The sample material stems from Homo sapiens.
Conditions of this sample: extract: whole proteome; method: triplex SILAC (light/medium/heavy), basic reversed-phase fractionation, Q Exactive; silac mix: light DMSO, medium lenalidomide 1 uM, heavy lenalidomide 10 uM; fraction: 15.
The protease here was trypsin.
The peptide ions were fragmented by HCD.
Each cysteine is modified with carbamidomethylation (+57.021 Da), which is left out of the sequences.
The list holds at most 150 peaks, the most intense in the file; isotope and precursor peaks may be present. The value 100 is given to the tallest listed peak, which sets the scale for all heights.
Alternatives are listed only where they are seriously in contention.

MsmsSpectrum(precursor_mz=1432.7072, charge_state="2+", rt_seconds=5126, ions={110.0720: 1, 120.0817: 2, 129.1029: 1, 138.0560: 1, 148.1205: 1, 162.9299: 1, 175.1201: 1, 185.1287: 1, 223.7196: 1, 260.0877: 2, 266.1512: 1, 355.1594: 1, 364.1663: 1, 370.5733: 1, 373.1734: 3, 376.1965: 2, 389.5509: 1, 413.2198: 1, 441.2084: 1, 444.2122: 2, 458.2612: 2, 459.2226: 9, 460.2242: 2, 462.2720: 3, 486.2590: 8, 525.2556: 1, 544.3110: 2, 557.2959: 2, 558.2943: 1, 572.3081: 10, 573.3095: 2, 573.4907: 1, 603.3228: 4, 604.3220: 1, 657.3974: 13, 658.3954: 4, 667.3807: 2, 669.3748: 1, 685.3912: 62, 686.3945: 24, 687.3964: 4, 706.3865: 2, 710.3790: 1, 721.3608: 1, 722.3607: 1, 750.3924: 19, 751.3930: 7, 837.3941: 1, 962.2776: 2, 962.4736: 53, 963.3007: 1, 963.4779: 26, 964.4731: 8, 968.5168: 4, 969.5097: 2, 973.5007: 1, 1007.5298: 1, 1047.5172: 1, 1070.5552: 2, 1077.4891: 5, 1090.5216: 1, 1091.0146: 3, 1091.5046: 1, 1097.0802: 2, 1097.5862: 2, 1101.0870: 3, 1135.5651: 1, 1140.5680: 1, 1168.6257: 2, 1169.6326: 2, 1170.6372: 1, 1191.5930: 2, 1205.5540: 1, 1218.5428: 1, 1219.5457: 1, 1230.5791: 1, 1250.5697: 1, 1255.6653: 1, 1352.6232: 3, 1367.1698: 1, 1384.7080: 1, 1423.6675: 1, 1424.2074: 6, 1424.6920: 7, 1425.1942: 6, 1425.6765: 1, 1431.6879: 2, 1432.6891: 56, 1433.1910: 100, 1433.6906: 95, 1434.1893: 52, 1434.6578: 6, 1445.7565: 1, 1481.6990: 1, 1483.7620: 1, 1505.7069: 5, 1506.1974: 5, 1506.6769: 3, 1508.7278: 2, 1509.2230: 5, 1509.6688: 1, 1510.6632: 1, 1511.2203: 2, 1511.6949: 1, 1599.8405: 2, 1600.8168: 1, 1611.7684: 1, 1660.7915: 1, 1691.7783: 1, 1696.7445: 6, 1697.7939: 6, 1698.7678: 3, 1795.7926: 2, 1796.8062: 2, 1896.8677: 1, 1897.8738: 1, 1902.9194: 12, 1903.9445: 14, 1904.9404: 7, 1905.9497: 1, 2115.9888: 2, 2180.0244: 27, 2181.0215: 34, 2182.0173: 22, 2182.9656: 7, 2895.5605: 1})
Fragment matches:
| m/z | ion |
|---|---|
| 175.1201 | y1 +R |
| 376.1965 | y4 +SGG |
| 603.3228 | y7 +GGL |
| 750.3924 | y8 +F |
| 962.4736 | y10 +PD |
| 1077.4891 | y11 +D |
| 1205.5540 | y12 +Q |
| 1352.6232 | y13 +F |
| 1696.7445 | y16 +SEQ |
| 1795.7926 | y17 +V |
| 1896.8677 | y18 +T |
| 2180.0244 | y20 +PW |
| 1090.5216 | y20++ |
| 459.2226 | b5 |
| 572.3081 | b6 +L |
| 685.3912 | b7 +I |
| 968.5168 | b9 +PW |
| 1168.6257 | b11 +TV |
| 1255.6653 | b12 +S |
| 1384.7080 | b13 +E |
| 1902.9194 | b17 |
| 441.2084 | b5-H2O |
| 667.3807 | b7-H2O |
| 544.3110 | a6 |
| 657.3974 | a7 |
| 1423.6675 | parent-H2O++ |
| 1424.2074 | parent-NH3++ |
| 1432.6891 | parent++ |
| 260.0877 | int. SGD |
| 373.1734 | int. SGDL |
| 444.2122 | int. VSEQ |
| 120.0817 | imm(F) |
| 460.2242 | b5 isotope |
| 573.3095 | b6 isotope |
| 604.3220 | y7 isotope |
| 658.3954 | a7 isotope |
| 686.3945 | b7 isotope |
| 687.3964 | b7 2nd isotope |
| 751.3930 | y8 isotope |
| 963.4779 | y10 isotope |
| 964.4731 | y10 2nd isotope |
| 1169.6326 | b11 isotope |
| 1170.6372 | b11 2nd isotope |
| 1433.1910 | parent++ isotope |
| 1433.6906 | parent++ 2nd isotope |
| 1434.1893 | parent++ 3rd isotope |
| 1796.8062 | y17 isotope |
| 1897.8738 | y18 isotope |
| 2181.0215 | y20 isotope |
| 2182.0173 | y20 2nd isotope |
Proposed peptide: KASGDLIPWTVSEQFQDPDFGGLSGGR, almost certain, 99%
Modifications: none
Calculated monoisotopic mass: 2863.3777 Da
Precursor error: +7.7 ppm
Matched intensity: 81%
Taxon: Homo sapiens
Precursor neutral mass: 2863.400 Da